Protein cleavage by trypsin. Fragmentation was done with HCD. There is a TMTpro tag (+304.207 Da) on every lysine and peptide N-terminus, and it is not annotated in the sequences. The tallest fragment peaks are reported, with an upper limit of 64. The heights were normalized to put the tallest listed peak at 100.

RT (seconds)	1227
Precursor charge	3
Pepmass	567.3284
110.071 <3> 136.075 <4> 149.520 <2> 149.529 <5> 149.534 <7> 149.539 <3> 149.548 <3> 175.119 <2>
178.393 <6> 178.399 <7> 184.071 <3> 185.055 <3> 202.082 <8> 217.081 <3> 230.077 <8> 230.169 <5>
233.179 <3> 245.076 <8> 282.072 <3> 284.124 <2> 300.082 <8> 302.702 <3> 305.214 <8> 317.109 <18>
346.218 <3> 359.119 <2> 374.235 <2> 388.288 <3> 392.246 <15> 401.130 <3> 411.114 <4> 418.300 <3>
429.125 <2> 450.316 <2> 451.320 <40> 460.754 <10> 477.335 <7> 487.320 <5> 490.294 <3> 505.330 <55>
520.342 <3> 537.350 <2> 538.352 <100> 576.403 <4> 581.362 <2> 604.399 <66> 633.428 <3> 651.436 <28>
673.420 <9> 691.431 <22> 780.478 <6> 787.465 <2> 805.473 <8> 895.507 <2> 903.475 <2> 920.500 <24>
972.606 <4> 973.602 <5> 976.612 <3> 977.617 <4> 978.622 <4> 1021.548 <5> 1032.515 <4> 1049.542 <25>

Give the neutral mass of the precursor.
Neutral mass: 1698.963 Da; formula: (m/z − 1.00728) × 3.

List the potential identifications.
SIVSNDELSK (confident)

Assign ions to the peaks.
m/z 184.07: internal SN-H2O
m/z 202.08: internal SN
m/z 217.08: internal DE-CO
m/z 230.08: internal ND
m/z 245.08: internal DE
m/z 305.21: tag ion
m/z 317.11: internal SND
m/z 359.12: internal NDE
m/z 392.25: b1
m/z 451.32: y1
m/z 477.34: a2
m/z 487.32: b2-H2O
m/z 505.33: b2
m/z 520.34: y2-H2O
m/z 538.35: y2
m/z 576.40: a3
m/z 604.40: b3
m/z 633.43: y3-H2O
m/z 651.44: y3
m/z 673.42: b4-H2O
m/z 691.43: b4
m/z 780.48: y4
m/z 787.47: b5-H2O
m/z 805.47: b5
m/z 895.51: y5
m/z 903.48: b6-NH3
m/z 920.50: b6
m/z 1021.55: a7
m/z 1032.52: b7-NH3
m/z 1049.54: b7

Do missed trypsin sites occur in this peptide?
Missed sites: 0.

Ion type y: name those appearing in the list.
y1, y2, y3, y4 and y5.